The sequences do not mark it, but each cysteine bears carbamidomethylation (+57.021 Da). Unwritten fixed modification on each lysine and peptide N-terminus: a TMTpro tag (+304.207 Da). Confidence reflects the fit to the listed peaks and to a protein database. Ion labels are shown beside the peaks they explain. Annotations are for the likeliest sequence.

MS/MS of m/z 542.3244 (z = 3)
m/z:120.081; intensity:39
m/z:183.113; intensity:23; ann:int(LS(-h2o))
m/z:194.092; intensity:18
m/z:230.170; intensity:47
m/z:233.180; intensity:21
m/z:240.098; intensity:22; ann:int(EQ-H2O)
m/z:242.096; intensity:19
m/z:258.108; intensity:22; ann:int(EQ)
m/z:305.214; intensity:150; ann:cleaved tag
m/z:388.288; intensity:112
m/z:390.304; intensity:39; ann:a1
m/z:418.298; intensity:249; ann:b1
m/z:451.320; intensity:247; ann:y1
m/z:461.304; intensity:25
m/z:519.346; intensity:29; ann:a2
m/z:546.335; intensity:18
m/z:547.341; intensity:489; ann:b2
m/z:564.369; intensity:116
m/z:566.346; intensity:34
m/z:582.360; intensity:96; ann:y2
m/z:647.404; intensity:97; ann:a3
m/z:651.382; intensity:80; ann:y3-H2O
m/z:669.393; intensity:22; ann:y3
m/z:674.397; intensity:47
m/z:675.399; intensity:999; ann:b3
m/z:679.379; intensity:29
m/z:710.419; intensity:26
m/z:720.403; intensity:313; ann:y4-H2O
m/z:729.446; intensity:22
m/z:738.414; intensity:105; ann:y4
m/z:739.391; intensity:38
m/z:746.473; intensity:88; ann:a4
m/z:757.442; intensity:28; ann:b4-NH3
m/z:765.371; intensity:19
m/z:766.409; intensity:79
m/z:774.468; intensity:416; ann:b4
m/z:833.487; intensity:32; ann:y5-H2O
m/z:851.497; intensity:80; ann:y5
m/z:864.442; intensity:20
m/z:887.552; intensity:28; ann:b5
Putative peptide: LEQVLS(-h2o)SMK
Certainty: 65%
Close rivals: LEQVLSS(-h2o)MK (prob. 20%)
Same sequence; the site is what is uncertain.
Protein match: Isocitrate dehydrogenase [NAD] subunit beta, mitochondrial (Idh3B, Q68FX0)
Protein positions: 97-105
Species: Rattus norvegicus
Measured neutral mass: 1623.951 Da

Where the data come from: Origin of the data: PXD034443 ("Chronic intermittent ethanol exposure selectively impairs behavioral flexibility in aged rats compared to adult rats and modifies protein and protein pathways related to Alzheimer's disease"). Species of origin: Rattus norvegicus. Conditions of this sample: material: hippocampus; time: young adult (8 weeks old at start); tmt mix: ethanol gavage and water gavage rats; fraction: 17. The protease used was trypsin. Instrument = Q Exactive HF.